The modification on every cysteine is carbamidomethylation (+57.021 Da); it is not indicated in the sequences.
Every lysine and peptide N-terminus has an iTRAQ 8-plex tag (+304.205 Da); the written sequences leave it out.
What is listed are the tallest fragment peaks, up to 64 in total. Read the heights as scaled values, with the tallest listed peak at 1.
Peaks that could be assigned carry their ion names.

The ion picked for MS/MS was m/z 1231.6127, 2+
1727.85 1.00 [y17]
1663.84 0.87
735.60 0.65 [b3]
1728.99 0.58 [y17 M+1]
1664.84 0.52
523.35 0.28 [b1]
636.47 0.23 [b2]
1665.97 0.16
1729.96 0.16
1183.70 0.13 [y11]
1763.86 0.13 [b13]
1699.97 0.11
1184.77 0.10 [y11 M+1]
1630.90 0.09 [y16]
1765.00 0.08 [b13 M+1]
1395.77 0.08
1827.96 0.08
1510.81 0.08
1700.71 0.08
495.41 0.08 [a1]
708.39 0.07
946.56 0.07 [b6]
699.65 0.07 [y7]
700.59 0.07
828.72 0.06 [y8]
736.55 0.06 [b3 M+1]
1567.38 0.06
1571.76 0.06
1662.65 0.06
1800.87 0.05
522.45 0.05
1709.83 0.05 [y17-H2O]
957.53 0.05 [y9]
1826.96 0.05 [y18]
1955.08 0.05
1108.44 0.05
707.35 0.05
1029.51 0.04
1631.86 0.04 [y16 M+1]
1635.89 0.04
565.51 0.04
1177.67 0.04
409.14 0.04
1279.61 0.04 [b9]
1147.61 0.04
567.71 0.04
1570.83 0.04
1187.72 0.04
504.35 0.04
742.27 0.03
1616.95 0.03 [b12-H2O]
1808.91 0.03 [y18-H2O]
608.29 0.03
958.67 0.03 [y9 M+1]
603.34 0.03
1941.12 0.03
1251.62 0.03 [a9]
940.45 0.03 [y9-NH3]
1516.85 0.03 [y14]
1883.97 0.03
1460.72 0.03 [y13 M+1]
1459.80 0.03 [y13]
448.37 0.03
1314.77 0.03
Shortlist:
1. W(+31.99)IVPGGGM(+15.99)EPEEEPSVAAVR (prob. 0.90)
Modifications: dioxidation on W1 and oxidation on M8
Elemental formula: C100[13C]7H168N27[15N]O36S
Calculated monoisotopic mass: 2461.2102 Da
Precursor error: +0.3 ppm
Intensity explained: 55%
Protein: Diphosphoinositol polyphosphate phosphohydrolase 1 (Nudt3, Q566C7)
Residues: 46-65
Residues the ladder does not order: M8-E9, P10-E11, P14-R20

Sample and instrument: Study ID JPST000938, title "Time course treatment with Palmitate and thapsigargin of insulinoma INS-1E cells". The sample material stems from Rattus rattus. Sample conditions: material: INS-1E insulinoma cells; strain: INS-1E. Protease used: trypsin. Acquired on LTQ Orbitrap Velos with CID. The fragment scans are low resolution (about ±0.5 m/z).